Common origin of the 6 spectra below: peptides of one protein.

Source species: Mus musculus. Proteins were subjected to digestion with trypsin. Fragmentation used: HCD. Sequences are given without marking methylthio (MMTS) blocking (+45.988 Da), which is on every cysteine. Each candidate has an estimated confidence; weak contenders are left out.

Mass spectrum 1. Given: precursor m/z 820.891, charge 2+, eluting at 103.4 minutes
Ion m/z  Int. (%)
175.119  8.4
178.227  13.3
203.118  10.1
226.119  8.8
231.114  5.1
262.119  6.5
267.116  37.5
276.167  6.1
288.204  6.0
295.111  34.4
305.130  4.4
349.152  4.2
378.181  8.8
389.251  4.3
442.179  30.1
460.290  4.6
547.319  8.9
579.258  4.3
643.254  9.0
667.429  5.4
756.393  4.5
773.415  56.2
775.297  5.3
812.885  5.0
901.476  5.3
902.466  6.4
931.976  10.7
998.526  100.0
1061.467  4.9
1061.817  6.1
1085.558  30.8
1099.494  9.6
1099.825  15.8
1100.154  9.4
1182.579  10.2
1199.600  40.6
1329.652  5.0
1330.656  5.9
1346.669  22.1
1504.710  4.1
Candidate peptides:
  M[Oxidation]FFNSPQPESAITR [very strong, 99%]
Peaks accounted for:
| m/z | ion |
|---|---|
| 175.119 | y1 |
| 226.119 | PQ internal |
| 231.114 | b2-CH4SO |
| 262.119 | FN internal |
| 267.116 | a2 |
| 276.167 | y2 |
| 295.111 | b2 |
| 349.152 | FNS internal |
| 378.181 | b3-CH4SO |
| 389.251 | y3 |
| 442.179 | b3 |
| 460.290 | y4 |
| 547.319 | y5 |
| 579.258 | b5-CH4SO |
| 643.254 | b5 |
| 756.393 | y7-NH3 |
| 773.415 | y7 |
| 901.476 | y8 |
| 998.526 | y9 |
| 1085.558 | y10 |
| 1182.579 | y11-NH3 |
| 1199.600 | y11 |
| 1329.652 | y12-NH3 |
| 1330.656 | y12-NH3 isotope |
| 1346.669 | y12 |

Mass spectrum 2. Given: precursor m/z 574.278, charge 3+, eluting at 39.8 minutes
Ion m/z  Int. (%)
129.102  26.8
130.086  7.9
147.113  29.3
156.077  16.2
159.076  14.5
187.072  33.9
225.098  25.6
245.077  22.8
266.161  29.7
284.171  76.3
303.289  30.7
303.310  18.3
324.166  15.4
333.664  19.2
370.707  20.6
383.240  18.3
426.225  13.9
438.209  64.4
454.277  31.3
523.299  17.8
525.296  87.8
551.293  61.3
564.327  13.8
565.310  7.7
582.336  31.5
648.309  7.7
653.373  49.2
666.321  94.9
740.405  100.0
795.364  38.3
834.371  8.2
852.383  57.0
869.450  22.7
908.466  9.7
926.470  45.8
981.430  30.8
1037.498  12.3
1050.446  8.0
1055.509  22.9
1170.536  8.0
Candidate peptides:
  HSVNLDEGESAQAVHK [very strong, 99%]
Peaks accounted for:
| m/z | ion |
|---|---|
| 129.102 | y1-H2O |
| 130.086 | y1-NH3 |
| 147.113 | y1 |
| 159.076 | SA internal |
| 187.072 | EG internal |
| 225.098 | b2 |
| 245.077 | DE internal |
| 266.161 | y2-H2O |
| 284.171 | y2 |
| 324.166 | b3 |
| 333.664 | b6++ |
| 370.707 | y7++ |
| 383.240 | y3 |
| 426.225 | y8-H2O++ |
| 438.209 | b4 |
| 454.277 | y4 |
| 523.299 | a5 |
| 551.293 | b5 |
| 565.310 | y5-NH3 |
| 582.336 | y5 |
| 648.309 | b6-H2O |
| 653.373 | y6 |
| 666.321 | b6 |
| 740.405 | y7 |
| 795.364 | b7 |
| 834.371 | b8-H2O |
| 852.383 | b8 |
| 869.450 | y8 |
| 908.466 | y9-H2O |
| 926.470 | y9 |
| 981.430 | b9 |
| 1037.498 | y10-H2O |
| 1050.446 | b10-H2O |
| 1055.509 | y10 |
| 1170.536 | y11 |

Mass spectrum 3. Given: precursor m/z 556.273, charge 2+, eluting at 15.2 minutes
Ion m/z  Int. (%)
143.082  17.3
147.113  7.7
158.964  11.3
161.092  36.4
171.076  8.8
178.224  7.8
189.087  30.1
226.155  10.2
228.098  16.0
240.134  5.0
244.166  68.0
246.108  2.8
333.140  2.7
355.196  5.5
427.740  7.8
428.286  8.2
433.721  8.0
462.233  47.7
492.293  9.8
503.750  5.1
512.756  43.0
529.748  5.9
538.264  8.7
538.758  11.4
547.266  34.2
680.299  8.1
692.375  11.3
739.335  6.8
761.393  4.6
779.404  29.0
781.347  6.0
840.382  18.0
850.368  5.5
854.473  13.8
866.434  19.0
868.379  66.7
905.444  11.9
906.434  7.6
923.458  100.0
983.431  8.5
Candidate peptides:
  STGSSYREPK [very strong, 99%]
Peaks accounted for:
| m/z | ion |
|---|---|
| 147.113 | y1 |
| 161.092 | a2 |
| 171.076 | b2-H2O |
| 189.087 | b2 |
| 226.155 | y2-H2O |
| 228.098 | b3-H2O |
| 244.166 | y2 |
| 246.108 | b3 |
| 333.140 | b4 |
| 355.196 | y3-H2O |
| 433.721 | y7++ |
| 462.233 | y8++ |
| 503.750 | y9-H2O++ |
| 512.756 | y9++ |
| 547.266 | prec-H2O++ |
| 692.375 | y5 |
| 739.335 | b7 |
| 761.393 | y6-H2O |
| 779.404 | y6 |
| 840.382 | a8 |
| 850.368 | b8-H2O |
| 866.434 | y7 |
| 868.379 | b8 |
| 905.444 | y8-H2O |
| 906.434 | y8-NH3 |
| 923.458 | y8 |

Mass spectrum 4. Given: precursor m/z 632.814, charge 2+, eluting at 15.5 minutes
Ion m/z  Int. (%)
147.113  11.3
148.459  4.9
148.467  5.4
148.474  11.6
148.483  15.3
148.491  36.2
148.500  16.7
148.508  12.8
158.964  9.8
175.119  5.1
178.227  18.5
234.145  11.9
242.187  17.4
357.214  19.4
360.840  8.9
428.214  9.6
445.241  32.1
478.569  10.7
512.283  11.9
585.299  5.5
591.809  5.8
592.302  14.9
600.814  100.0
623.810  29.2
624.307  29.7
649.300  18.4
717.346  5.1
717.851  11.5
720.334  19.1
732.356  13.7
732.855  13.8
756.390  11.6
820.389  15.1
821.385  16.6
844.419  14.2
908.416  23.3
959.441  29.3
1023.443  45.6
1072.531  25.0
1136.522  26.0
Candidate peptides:
  KLDSTAGM[Oxidation]PNSK [very strong, 99%]
Peaks accounted for:
| m/z | ion |
|---|---|
| 147.113 | y1 |
| 234.145 | y2 |
| 242.187 | b2 |
| 357.214 | b3 |
| 428.214 | y4-NH3 |
| 445.241 | y4 |
| 585.299 | y6-CH4SO |
| 600.814 | prec-CH4SO++ |
| 623.810 | prec-H2O++ |
| 624.307 | prec-NH3++ |
| 649.300 | y6 |
| 720.334 | y7 |
| 756.390 | b8-CH4SO |
| 820.389 | b8 |
| 821.385 | y8 |
| 844.419 | y9-CH4SO |
| 908.416 | y9 |
| 959.441 | y10-CH4SO |
| 1023.443 | y10 |
| 1072.531 | y11-CH4SO |
| 1136.522 | y11 |

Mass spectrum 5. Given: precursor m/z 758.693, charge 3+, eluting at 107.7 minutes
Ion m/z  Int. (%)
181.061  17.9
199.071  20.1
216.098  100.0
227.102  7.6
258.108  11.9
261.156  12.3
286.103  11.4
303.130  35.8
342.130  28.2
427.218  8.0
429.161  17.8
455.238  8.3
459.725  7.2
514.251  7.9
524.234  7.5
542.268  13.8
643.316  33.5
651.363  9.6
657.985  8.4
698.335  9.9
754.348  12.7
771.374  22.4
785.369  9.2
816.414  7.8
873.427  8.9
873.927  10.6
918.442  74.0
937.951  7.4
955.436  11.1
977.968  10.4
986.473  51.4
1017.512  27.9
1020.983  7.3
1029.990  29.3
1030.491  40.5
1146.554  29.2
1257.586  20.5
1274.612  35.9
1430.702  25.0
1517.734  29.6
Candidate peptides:
  SQSPEDLSGVQEVFQTSGHNK [very strong, 99%]
Peaks accounted for:
| m/z | ion |
|---|---|
| 199.071 | b2-NH3 |
| 216.098 | b2 |
| 227.102 | PE internal |
| 258.108 | QE internal |
| 261.156 | y2 |
| 286.103 | b3-NH3 |
| 303.130 | b3 |
| 342.130 | PED internal |
| 429.161 | SPED internal |
| 455.238 | y4 |
| 459.725 | y8++ |
| 542.268 | y5 |
| 643.316 | y6 |
| 657.985 | y18+++ |
| 754.348 | y7-NH3 |
| 771.374 | y7 |
| 873.427 | y16++ |
| 873.927 | y16++ isotope |
| 918.442 | y8 |
| 937.951 | y17++ |
| 977.968 | y18-NH3++ |
| 986.473 | y18++ |
| 1017.512 | y9 |
| 1020.983 | y19-H2O++ |
| 1029.990 | y19++ |
| 1030.491 | y19++ isotope |
| 1146.554 | y10 |
| 1257.586 | y11-NH3 |
| 1274.612 | y11 |
| 1430.702 | y13 |
| 1517.734 | y14 |

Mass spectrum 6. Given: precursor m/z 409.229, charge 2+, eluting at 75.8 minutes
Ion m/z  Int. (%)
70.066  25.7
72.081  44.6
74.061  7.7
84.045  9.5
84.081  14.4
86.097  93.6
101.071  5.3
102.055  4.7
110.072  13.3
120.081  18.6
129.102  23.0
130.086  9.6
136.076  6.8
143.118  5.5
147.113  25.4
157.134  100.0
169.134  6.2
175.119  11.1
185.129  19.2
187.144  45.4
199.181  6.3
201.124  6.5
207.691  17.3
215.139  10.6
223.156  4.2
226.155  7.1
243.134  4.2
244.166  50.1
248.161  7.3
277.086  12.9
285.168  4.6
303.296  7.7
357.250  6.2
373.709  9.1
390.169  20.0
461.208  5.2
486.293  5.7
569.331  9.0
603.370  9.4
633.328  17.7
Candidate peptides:
  AIM[Oxidation]EIPK [very strong, 99%]
Peaks accounted for:
| m/z | ion |
|---|---|
| 70.066 | immonium P |
| 84.045 | immonium E-H2O |
| 84.081 | immonium K-NH3 |
| 86.097 | immonium L/I |
| 102.055 | immonium E |
| 129.102 | y1-H2O |
| 130.086 | y1-NH3 |
| 147.113 | y1 |
| 157.134 | a2 |
| 185.129 | b2 |
| 215.139 | EI-CO internal |
| 226.155 | y2-H2O |
| 243.134 | EI internal |
| 244.166 | y2 |
| 277.086 | M[Oxidation]E internal |
| 357.250 | y3 |
| 373.709 | y6++ |
| 390.169 | IM[Oxidation]E internal |
| 461.208 | b4 |
| 486.293 | y4 |
| 569.331 | y5-CH4SO |
| 633.328 | y5 |

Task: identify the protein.
Proliferation marker protein Ki-67 (Mki67, E9PVX6).